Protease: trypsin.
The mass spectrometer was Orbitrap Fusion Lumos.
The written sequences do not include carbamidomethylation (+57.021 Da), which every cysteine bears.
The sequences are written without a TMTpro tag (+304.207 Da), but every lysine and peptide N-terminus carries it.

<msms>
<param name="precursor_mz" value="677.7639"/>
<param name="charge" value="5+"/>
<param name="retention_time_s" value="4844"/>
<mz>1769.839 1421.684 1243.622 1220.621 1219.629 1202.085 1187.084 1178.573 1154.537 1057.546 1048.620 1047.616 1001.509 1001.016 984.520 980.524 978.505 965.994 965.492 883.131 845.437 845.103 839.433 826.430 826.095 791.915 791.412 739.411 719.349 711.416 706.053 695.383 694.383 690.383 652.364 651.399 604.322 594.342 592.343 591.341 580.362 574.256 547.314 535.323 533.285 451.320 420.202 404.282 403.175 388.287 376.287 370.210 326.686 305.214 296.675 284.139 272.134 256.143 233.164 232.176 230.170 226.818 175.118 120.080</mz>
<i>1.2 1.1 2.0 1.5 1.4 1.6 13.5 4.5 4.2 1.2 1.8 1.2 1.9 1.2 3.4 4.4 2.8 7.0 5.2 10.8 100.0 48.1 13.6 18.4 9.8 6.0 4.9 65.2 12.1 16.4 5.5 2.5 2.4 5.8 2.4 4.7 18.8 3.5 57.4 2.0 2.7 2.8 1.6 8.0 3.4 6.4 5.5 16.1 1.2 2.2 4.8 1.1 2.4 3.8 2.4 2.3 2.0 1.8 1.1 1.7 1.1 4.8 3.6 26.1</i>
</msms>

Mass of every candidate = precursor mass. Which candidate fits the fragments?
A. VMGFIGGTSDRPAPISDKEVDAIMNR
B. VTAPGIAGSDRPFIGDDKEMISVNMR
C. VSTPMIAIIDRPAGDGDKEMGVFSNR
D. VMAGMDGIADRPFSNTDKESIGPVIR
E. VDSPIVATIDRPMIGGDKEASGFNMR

Option A. Ion types: b and y; matched: 15 for A, 3 for B, 3 for C, 3 for D and 4 for E.

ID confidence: very strong, 99%
Peak assignments:
175.12 → y1
420.20 → y3
533.29 → y4
604.32 → y5
719.35 → y6
690.38 → y9 2+
791.41 → y11 2+
980.52 → y15 2+
706.05 → y16 3+
826.10 → y20 3+
845.10 → y21 3+
404.28 → b1
535.32 → b2
592.34 → b3
739.41 → b4
272.13 → y2-NH3
403.18 → y3-NH3
376.29 → a1
711.42 → a4
120.08 → imm. F
305.21 → intact tag
791.92 → y11 2+ 13C
826.43 → y20 3+ 13C
845.44 → y21 3+ 13C